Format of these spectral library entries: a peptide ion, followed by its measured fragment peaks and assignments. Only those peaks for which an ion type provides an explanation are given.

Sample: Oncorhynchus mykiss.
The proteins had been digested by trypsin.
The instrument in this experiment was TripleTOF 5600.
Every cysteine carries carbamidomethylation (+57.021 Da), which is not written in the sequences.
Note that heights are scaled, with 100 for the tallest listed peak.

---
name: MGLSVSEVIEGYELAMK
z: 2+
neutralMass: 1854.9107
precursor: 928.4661
mz_values: [243.132, 258.148, 278.153, 302.157, 349.190, 371.174, 389.180, 462.276, 676.320, 754.381, 811.399, 922.420, 940.450, 1053.536, 1152.604, 1281.638, 1350.653, 1368.675, 1467.745]
intensity_values: [16, 15, 14, 20, 15, 21, 30, 27, 12, 12, 55, 17, 47, 52, 35, 20, 11, 100, 17]
label: ["internal IE", "internal GLS", "y2+", "b3+", "y3+", "b4-H2O+", "b4+", "y4+", "y12-NH3++", "y6+", "y7+", "y8-H2O+", "y8+", "y9+", "y10+", "y11+", "y12-H2O+", "y12+", "y13+"]
Reliability: confident, 99%

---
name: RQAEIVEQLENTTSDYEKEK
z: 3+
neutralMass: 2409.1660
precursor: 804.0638
mz_values: [244.095, 276.153, 357.181, 404.251, 485.251, 533.289, 541.752, 550.251, 598.335, 669.412, 696.359, 697.402, 798.399, 826.445, 898.412, 926.511, 954.505, 999.453, 1067.573, 1100.526, 1196.525, 1197.527, 1325.577, 1343.607, 1456.693]
intensity_values: [10, 5, 10, 10, 25, 10, 5, 8, 49, 15, 21, 79, 8, 100, 21, 10, 59, 20, 36, 13, 5, 13, 10, 28, 18]
label: ["internal EN", "y2+", "internal VEQ", "y3+", "b4+", "y4+", "y9-H2O++", "internal YEKE", "b5+", "a6+", "y5+", "b6+", "precursor-NH3+++", "b7+", "y7+", "a8+", "b8+", "y8+", "b9+", "y9+", "y10-H2O+", "y10-NH3+", "y11-H2O+", "y11+", "y12+"]
Reliability: confident, 99%